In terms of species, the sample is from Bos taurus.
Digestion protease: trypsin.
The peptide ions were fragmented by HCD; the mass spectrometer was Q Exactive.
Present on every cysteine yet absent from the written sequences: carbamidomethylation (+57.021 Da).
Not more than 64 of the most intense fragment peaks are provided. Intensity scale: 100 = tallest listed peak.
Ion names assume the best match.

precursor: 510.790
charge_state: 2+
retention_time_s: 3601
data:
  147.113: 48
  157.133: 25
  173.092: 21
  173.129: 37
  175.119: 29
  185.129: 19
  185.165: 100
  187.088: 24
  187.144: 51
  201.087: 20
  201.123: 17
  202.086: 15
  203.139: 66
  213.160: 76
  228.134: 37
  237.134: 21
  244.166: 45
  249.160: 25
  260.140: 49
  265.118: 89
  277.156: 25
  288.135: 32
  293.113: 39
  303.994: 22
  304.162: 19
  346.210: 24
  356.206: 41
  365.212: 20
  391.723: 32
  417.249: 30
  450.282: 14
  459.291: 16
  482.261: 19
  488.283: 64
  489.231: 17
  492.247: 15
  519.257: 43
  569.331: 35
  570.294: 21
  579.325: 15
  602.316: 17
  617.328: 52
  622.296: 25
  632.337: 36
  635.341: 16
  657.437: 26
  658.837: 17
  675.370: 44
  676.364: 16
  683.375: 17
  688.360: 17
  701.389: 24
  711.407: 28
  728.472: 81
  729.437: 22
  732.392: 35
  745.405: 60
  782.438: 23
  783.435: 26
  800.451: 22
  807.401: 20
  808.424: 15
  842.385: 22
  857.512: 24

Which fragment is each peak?
y1: 147.113
y4²⁺: 244.166
a2: 265.118
b2: 293.113
y6: 657.437
y7: 728.472
y8: 857.512

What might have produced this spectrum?
YEAAVNLLK, probability 99%
Likely also present: VGGHAAEYGAEALER, 3+, precursor 510.58. Ions: y1 175.119, y2 304.162, y3 417.249, y4 488.283, y5 617.328, b7 622.296, y6 688.360, b9 842.385